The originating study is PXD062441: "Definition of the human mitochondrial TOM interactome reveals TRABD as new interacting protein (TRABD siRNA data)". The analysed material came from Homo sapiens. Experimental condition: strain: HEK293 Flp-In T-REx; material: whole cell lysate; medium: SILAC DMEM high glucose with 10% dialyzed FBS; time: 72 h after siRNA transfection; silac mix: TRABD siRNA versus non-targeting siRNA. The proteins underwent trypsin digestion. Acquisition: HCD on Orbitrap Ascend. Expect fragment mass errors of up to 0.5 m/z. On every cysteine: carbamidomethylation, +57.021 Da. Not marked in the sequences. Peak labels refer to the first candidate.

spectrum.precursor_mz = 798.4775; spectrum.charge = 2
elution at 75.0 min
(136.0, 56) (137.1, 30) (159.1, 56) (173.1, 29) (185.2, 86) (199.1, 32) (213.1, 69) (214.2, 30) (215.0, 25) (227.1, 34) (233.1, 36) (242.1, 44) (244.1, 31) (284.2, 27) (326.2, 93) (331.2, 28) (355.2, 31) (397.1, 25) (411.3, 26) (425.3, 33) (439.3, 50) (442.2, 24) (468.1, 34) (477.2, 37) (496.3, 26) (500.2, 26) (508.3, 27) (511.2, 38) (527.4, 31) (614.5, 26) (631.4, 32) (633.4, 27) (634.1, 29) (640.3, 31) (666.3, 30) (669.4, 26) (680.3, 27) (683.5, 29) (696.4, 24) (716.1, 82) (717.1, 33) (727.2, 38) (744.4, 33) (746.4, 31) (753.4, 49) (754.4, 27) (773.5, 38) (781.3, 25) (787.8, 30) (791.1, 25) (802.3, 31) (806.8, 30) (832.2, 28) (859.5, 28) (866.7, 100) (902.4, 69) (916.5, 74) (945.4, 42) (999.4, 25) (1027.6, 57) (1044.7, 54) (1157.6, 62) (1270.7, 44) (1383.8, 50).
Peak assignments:
imm Y	136.0
a2	185.2
b2	213.1
y2	284.2
b3	326.2
y3	397.1
a4	411.3
b4	439.3
y4	511.2
y5	640.3
b6	680.3
y11-H2O²⁺	683.5
y6	753.4
y6 isotope	754.4
y7	916.5
y8	1044.7
y9	1157.6
y10	1270.7
y11	1383.8
Sequences that fit:
#1 LVLLLQYLENLEK(+8.01)	confident
PTMs: a heavy SILAC label on K13
Mass error: -1.3 ppm
Backbone bonds with an ion: 10 of 12
Protein match: Serine/threonine-protein kinase SMG1 (SMG1, Q96Q15)
Protein positions: 980-992
Taxon: Homo sapiens
Stretches of unproven order: L1-V2, E12-K13